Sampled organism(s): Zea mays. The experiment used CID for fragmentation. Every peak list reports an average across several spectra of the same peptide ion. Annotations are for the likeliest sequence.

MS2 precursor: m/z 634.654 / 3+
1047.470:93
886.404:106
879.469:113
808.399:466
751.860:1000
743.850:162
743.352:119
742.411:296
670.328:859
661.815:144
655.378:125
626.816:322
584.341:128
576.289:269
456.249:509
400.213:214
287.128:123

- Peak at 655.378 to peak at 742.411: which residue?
  The residue mass of serine (S) is 87.032, which matches the gap of 87.033.

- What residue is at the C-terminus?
  R (arginine).

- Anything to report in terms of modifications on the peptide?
  Nope.

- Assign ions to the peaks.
  y4 = 456.249, y5 = 584.341, y6 = 655.378, y7 = 742.411, y8 = 879.469, y11²⁺ = 576.289, y12²⁺ = 626.816, y13²⁺ = 670.328, y14²⁺ = 751.860, y15²⁺ = 808.399, b3 = 287.128, b4 = 400.213, y13-NH3²⁺ = 661.815, y14-NH3²⁺ = 743.352, y14-NH3²⁺ 13C = 743.850

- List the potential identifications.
  ASQLYSTASNHSAKPPSR (prob. 99%)

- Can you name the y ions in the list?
  y4, y5, y6, y7, y8, y11, y12, y13, y14 and y15.